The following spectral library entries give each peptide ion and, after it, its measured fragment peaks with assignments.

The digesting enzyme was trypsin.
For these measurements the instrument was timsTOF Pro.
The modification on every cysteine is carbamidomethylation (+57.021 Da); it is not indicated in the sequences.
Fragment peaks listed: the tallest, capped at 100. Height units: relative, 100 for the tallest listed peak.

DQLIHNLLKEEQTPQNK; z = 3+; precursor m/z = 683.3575
244.088 41 b_2+
354.177 15
357.168 51 b_3+
403.732 16
422.923 18
423.094 16
433.094 17
436.556 27
446.238 20
451.229 20
455.723 17
466.265 21
478.271 43
486.259 100 y_4+
495.580 25
500.768 19
513.892 18
527.612 19
533.273 18
551.277 22 y_9++
551.768 20
558.100 26
560.628 22
564.642 22
564.809 16
568.610 23
570.258 24
577.615 15
582.067 16
582.224 17
587.308 21 y_5+
588.298 20
602.834 20 b_10++
603.602 33
608.932 16
612.140 16
614.740 21
621.534 23
626.610 20
627.118 23
630.698 17
636.263 18
638.147 20
638.304 15
639.344 29
640.099 16
652.643 17
661.684 19
663.544 16
664.074 23
668.632 23
672.263 21
674.627 17
676.318 20
678.014 46
685.041 19
685.233 19
685.304 18
687.416 19
700.863 16
702.177 16
706.338 18
711.350 20
715.359 16
715.384 21 y_6+
719.110 15
721.363 26 b_6+
727.282 20
740.292 19
763.320 19
764.404 15
772.918 17 b_13-H2O++
781.902 16 b_13++
781.937 17
787.196 26
789.911 17 y_13++
790.413 65
807.851 23
844.404 22 y_7+
845.408 31
846.449 15 y_14++
846.950 29 y_14++ iso1
886.461 17
891.473 27
894.482 26 b_15++
903.511 22
908.481 23
911.485 31
913.488 18
943.404 32
943.963 27
945.394 29
947.516 40 b_8+
973.010 16
973.447 15 y_8+
975.450 17
1030.520 23
1102.531 17
1141.600 15
1196.519 19
Est. probability: 99%

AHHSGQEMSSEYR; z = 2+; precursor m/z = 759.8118
252.104 5
328.144 14 b_3-H2O+
338.176 6 y_2+
338.189 7
346.161 8 b_3+
347.157 6
392.162 5
402.160 5 internal SGQE
408.019 4
410.168 7
410.184 6
433.197 4 b_4+
467.216 9 y_3+
472.195 5 b_5-H2O+
491.169 8
525.167 6
547.225 6
554.254 14 y_4+
578.739 5 y_10-NH3++
587.220 8
588.306 6
600.260 7 b_6-H2O+
612.267 6
618.253 6
618.269 5 b_6+
626.682 4
628.201 5
641.285 13 y_5+
645.198 5
646.768 13 y_11-H2O++
647.189 6
647.261 10 y_11-NH3++
652.162 5
652.235 6
654.653 6
655.765 100 y_11++
658.049 5
658.291 6
660.753 5
694.715 11
704.360 4
706.194 5
706.648 4
707.655 13
708.604 7
708.948 5
712.273 6
719.311 4 a_7+
720.299 7
724.294 19 y_12++
728.314 4
729.296 4 b_7-H2O+
729.719 8
742.312 6
742.777 5
743.290 6
745.483 5
746.464 4
747.298 10 b_7+
747.881 5
750.810 42 prec-H2O++
751.310 65 prec-NH3++
753.296 6
754.715 8
761.804 6
762.262 6
762.381 5
762.408 6
762.500 4
763.624 5
763.972 4
770.414 5
774.320 8
784.294 4
799.246 4
851.320 5
873.481 4
880.336 5
903.354 4
935.410 5
955.061 9
975.350 4
1011.397 4 y_8-H2O+
1035.401 4 b_10-NH3+
1086.437 11 y_9+
1087.444 13 y_9+ iso1
1088.434 6
1142.263 5
1153.466 4
1155.434 5
1156.442 6 y_10-NH3+
1163.467 4 b_11-H2O+
1173.455 19
1173.480 21 y_10+
1174.462 42
1182.462 5
1293.490 4 y_11-NH3+
1310.487 4
1310.521 17 y_11+
1311.541 9
Est. probability: 99%